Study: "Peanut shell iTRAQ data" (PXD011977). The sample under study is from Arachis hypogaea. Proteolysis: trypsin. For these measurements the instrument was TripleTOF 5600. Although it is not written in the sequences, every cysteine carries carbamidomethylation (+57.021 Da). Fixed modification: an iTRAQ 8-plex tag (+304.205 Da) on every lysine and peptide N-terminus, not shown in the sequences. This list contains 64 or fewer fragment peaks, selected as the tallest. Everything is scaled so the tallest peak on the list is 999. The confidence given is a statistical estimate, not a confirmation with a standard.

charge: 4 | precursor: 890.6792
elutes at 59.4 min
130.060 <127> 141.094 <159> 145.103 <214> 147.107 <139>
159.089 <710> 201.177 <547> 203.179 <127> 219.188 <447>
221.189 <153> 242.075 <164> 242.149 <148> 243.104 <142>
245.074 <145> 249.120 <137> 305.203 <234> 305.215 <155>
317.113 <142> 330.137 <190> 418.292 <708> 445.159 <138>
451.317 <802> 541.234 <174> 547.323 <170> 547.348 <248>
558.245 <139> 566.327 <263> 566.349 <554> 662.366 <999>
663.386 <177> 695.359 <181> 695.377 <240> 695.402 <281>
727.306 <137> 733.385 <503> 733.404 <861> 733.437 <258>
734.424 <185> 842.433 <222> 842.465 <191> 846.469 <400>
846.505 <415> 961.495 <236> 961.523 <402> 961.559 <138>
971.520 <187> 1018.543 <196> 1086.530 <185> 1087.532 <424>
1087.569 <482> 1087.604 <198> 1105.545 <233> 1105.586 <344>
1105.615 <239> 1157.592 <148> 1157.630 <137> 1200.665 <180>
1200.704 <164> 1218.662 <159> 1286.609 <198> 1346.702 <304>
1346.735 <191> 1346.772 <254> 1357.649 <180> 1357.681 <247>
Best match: IEDAIDGSIQWLDSNQLAEADEFEDK, 99%
PTMs: only the fixed ones; Error: -16.5 ppm; Intensity explained: 42%; Cleavages seen: 16 of 25; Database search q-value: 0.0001; Protein: Heat shock cognate 70 kDa protein (Ahy_A04g017192, A0A445DA84); Location: 403-428; Taxon: Arachis hypogaea; Order not fixed by the main ion series: I5-D6, W11-L17, E19-A20, D21-E22
Fragment annotation:
- 451.317: y1
- 566.349: y2
- 695.377: y3
- 842.465: y4
- 1086.530: y6
- 1286.609: y8
- 1357.649: y9
- 418.292: b1
- 547.348: b2
- 662.366: b3
- 733.404: b4
- 961.523: b6
- 1018.543: b7
- 1105.586: b8
- 1218.662: b9
- 1346.702: b10
- 1087.569: b8-H2O
- 317.113: int(DSN)
- 445.159: int(EADE)
- 305.215: whole tag